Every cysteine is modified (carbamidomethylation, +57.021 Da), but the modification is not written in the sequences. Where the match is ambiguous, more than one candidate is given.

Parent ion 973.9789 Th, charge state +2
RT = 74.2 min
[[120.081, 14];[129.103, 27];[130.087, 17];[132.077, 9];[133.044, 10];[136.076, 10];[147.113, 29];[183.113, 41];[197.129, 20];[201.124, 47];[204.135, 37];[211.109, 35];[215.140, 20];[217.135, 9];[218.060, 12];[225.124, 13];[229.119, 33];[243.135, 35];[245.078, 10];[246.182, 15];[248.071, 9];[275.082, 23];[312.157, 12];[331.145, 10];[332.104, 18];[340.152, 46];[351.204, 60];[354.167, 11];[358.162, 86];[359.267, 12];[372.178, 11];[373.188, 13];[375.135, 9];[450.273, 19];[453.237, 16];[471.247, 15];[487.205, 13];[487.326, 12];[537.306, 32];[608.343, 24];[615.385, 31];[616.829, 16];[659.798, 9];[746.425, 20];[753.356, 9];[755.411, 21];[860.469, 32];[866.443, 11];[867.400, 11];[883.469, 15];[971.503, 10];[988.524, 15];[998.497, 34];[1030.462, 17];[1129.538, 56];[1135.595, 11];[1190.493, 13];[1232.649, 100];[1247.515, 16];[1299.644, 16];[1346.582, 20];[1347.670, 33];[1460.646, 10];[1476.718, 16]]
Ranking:
1. EVELEDPFQNMGAQLVK [99%]
Theoretical neutral mass: 1945.9455 Da
Mass error: -1.2 ppm
Cleavages seen: 14 of 16
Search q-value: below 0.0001
Precursor neutral mass: 1945.943 Da
Peak annotations:
- 120.08: immonium F
- 129.10: y1-H2O
- 130.09: y1-NH3
- 147.11: y1
- 201.12: a2
- 211.11: b2-H2O
- 215.14: internal EL-CO
- 225.12: internal EL-H2O
- 229.12: b2
- 243.14: internal EL
- 245.08: internal ED
- 246.18: y2
- 340.15: b3-H2O
- 354.17: internal ELE-H2O
- 358.16: b3
- 359.27: y3
- 372.18: internal ELE
- 373.19: internal PFQ
- 453.24: b4-H2O
- 471.25: b4
- 487.21: internal ELED
- 487.33: y4
- 615.39: y6
- 616.83: y11²⁺
- 746.43: y7
- 860.47: y8
- 971.50: y9-NH3
- 988.52: y9
- 1135.60: y10
- 1232.65: y11
- 1347.67: y12
- 1460.65: b13
- 1476.72: y13
Further peaks fit a co-eluting peptide: IGQSTEHNYCGVNCGIMDQFASVFGK/3 at m/z 973.77, with y2 204.14, y3 351.20, y4 450.27, y5 537.31, y6 608.34, b7 753.36, y7 755.41, b8 867.40, y8 883.47, y9 998.50, b9 1030.46, y10 1129.54, b10 1190.49, b11 1247.52, y12 1299.64, b12 1346.58

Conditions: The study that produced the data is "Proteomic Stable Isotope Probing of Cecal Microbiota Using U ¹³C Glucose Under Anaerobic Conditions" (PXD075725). Conditions of this sample: organism: mouse cecal microbiota; treatment: 100% U-13C glucose labelling; medium: deoxygenated M9 medium with 0.3 g/L sodium thioglycolate; setting: anaerobic incubation. Proteolysis was carried out with trypsin. The fragmentation method was HCD, and the measurements were made on Orbitrap Fusion Lumos.